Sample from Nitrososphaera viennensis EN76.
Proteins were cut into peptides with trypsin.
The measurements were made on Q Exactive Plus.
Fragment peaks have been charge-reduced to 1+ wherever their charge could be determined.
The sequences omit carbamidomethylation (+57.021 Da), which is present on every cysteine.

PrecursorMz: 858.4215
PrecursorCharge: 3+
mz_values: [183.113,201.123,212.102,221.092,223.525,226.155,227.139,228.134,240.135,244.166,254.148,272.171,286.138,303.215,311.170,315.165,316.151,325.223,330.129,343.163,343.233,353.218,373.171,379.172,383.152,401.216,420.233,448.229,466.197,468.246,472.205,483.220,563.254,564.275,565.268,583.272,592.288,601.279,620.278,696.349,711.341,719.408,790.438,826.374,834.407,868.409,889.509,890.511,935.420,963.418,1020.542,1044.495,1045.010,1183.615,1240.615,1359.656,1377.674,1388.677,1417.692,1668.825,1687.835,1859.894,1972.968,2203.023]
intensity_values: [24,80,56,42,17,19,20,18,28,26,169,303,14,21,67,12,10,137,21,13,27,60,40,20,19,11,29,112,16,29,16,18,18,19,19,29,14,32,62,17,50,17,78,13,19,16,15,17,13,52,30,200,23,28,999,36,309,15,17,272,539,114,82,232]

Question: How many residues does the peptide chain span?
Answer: 22 residues in total.

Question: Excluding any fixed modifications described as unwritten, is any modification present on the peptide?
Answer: No, there is none to report.

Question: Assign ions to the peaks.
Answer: y2 +PR = 272.17, y3 +E = 401.22, y4 +Y = 564.28, y5 +F = 711.34, y7 +WF = 1044.50, y9 +PV = 1240.62, y10 +H = 1377.67, y13 +PNV = 1687.84, y15 +GD = 1859.89, y16 +L = 1972.97, y18 +DD = 2203.02, b6 = 601.28, y10-H2O = 1359.66, b3-H2O = 254.15, b4-H2O = 353.22, b5-H2O = 468.25, b6-H2O = 583.27, b7-H2O = 696.35, b9-H2O = 868.41, a3 = 244.17, TV-H2O internal = 183.11, TV internal = 201.12, PN internal = 212.10, DLG internal = 286.14, PNV internal = 311.17, TVD internal = 316.15, VDD internal = 330.13, GTVD internal = 373.17, PNVH internal = 448.23

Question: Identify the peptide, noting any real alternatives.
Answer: LGTVDDLGDPNVHPVWFFYEPR - 99%

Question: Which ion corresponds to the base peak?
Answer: Identity of m/z 1240.615: y9 - the last 9 residues (PVWFFYEPR), charge 1+.

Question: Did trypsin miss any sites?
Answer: There are none.

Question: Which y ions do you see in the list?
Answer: y2, y3, y4, y5, y7, y9, y10, y13, y15, y16 and y18.